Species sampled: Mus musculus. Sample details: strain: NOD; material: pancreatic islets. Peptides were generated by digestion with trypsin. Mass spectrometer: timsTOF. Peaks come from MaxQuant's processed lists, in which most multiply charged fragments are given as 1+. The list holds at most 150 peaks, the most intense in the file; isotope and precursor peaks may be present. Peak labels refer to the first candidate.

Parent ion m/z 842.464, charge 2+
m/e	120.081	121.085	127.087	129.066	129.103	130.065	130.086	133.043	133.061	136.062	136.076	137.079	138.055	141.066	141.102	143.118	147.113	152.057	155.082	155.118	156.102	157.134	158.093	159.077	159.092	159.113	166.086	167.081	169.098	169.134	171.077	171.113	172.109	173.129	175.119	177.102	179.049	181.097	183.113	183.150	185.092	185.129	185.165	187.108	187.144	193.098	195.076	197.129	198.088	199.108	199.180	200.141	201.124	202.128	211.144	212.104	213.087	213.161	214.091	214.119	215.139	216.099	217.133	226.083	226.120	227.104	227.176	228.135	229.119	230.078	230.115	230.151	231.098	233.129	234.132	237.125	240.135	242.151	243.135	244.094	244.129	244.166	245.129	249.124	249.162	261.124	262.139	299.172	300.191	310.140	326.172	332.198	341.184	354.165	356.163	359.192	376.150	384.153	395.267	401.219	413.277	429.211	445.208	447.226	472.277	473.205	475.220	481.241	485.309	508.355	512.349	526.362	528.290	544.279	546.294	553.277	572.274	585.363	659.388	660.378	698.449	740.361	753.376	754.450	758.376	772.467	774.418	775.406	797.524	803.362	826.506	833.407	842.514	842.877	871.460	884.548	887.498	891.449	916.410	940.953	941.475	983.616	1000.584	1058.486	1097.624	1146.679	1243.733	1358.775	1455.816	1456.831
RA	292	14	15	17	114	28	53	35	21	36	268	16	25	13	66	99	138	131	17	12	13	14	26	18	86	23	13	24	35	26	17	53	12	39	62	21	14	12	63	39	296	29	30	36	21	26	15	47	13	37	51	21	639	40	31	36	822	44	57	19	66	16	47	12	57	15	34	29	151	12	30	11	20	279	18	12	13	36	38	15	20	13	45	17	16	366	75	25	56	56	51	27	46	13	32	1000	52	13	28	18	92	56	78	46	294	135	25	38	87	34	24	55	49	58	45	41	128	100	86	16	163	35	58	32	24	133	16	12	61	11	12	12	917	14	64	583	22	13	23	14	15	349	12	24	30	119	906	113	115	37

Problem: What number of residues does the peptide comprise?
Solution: Length: 15 residues.

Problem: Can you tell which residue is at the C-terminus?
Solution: Lysine (K)

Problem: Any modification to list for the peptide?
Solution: Negative.

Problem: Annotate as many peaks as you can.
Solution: 147.113 -> y1 | 262.139 -> y2 | 359.192 -> y3 | 472.277 -> y4 | 585.363 -> y5 | 698.449 -> y6 | 884.548 -> y8 | 983.616 -> y9 | 1146.679 -> y10 | 1243.733 -> y11 | 1455.816 -> y13 | 229.119 -> b2 | 326.172 -> b3 | 129.103 -> y1-H2O | 130.086 -> y1-NH3 | 244.129 -> y2-H2O | 341.184 -> y3-H2O | 201.124 -> a2 | 159.113 -> int(VS-CO) | 169.098 -> int(VS-H2O) | 183.150 -> int(LP-CO) | 185.092 -> int(PD-CO) | 185.165 -> int(VL-CO) | 187.108 -> int(VS) | 199.180 -> int(LL-CO) | 211.144 -> int(LP) | 213.087 -> int(PD) | 213.161 -> int(VL) | 227.176 -> int(LL) | 233.129 -> int(PY-CO) | 261.124 -> int(PY) | 300.191 -> int(SVL) | 310.140 -> int(PDP) | 376.150 -> int(DPY) | 413.277 -> int(SVLL) | 447.226 -> int(PYVS) | 473.205 -> int(PDPY) | 475.220 -> int(DPYV) | 546.294 -> int(PYVSV) | 572.274 -> int(PDPYV) | 136.076 -> imm. Y | 137.079 -> imm. Y isotope | 202.128 -> a2 isotope | 214.091 -> int(PD) isotope | 234.132 -> int(PY-CO) isotope | 1456.831 -> y13 isotope

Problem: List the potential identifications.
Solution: DLPDPYVSVLLLPDK
Certainty: 0.99